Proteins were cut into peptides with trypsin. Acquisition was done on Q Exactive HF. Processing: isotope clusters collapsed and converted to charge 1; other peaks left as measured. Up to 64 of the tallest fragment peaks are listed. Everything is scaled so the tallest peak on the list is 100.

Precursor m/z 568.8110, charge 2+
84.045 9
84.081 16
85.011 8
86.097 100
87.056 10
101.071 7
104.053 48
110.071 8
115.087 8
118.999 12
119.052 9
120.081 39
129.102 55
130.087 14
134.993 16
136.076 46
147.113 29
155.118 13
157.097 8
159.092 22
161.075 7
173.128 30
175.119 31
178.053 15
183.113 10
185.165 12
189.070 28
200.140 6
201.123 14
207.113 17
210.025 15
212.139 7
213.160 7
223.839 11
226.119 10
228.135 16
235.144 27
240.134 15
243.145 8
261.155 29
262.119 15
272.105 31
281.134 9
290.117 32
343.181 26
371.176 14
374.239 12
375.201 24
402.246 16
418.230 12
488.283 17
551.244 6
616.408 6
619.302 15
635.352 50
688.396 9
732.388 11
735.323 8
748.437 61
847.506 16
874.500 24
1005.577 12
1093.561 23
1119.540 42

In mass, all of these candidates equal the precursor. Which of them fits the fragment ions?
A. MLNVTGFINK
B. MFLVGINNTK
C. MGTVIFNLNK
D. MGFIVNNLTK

MGTVIFNLNK, option C.

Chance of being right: 99%
Peak annotations: 147.113 y1 +K, 261.155 y2 +N, 374.239 y3 +L, 488.283 y4 +N, 635.352 y5 +F, 748.437 y6 +I, 847.506 y7 +V, 1005.577 y9 +GT, 189.070 b2 +MG, 290.117 b3 +T, 129.102 y1-H2O, 130.087 y1-NH3, 243.145 y2-H2O, 272.105 b3-H2O, 371.176 b4-H2O, 161.075 a2, 262.119 a3, 173.128 TV-CO internal, 183.113 TV-H2O internal, 185.165 VI-CO internal, 200.140 NL-CO internal, 201.123 TV internal, 213.160 VI internal, 228.135 NL internal, 375.201 IFN internal, 84.081 immonium K-NH3, 86.097 immonium L/I, 87.056 immonium N, 104.053 immonium M, 120.081 immonium F